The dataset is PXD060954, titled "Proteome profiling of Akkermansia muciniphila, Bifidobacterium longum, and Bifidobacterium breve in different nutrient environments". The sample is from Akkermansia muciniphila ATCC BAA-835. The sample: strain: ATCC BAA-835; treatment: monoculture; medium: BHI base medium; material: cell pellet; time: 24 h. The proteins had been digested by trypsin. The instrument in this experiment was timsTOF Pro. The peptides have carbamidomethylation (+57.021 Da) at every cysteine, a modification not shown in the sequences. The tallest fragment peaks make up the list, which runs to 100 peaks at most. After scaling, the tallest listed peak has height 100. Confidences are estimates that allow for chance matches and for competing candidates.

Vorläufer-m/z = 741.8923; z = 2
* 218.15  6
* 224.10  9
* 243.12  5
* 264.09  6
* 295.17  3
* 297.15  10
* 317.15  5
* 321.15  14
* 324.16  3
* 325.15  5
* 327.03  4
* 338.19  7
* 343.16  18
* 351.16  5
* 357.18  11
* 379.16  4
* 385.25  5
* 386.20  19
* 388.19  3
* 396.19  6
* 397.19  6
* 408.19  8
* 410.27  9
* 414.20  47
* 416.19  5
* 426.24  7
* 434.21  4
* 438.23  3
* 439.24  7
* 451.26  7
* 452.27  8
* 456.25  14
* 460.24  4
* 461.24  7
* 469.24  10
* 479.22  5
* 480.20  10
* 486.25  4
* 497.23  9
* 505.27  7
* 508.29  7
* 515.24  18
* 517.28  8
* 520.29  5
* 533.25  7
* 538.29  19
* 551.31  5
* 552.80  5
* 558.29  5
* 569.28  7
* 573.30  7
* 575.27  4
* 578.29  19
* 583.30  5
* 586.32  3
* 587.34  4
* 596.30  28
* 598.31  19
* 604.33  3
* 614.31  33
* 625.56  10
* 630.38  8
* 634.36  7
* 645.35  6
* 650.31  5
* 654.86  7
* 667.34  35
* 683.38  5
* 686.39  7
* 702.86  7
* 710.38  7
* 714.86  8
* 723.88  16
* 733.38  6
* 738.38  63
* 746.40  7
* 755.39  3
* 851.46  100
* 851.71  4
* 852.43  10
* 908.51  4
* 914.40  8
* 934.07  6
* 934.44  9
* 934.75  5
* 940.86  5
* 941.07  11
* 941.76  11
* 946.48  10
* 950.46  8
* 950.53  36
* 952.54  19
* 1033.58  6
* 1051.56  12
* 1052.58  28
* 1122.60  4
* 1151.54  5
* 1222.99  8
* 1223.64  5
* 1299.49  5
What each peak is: {"y2": 338.19, "y3": 451.26, "y4": 538.29, "y5": 667.34, "y6": 738.38, "y7": 851.46, "y7++": 426.24, "y8": 950.53, "y9": 1051.56, "y10": 1122.60, "y11": 1223.64, "b6": 533.25, "y2-NH3": 321.15, "y4-H2O": 520.29, "y5-NH3": 650.31, "y9-H2O": 1033.58, "y9-H2O++": 517.28, "y10-H2O++": 552.80, "b4-H2O": 343.16, "b5-H2O": 414.20, "b6-H2O": 515.24, "b7-H2O": 614.31, "parent-NH3++": 733.38}
Peptide matches:
1. GTTTATVLAESIYR (0.99)
Modified residues: none
Chemical formula: C64H107N17O23
Calculated mass: 1481.7726 Da
Mass error: -1.7 ppm
Source protein: Chaperonin GroEL (groEL, B2UKV8)
Peptide ends: one end was not made by the enzyme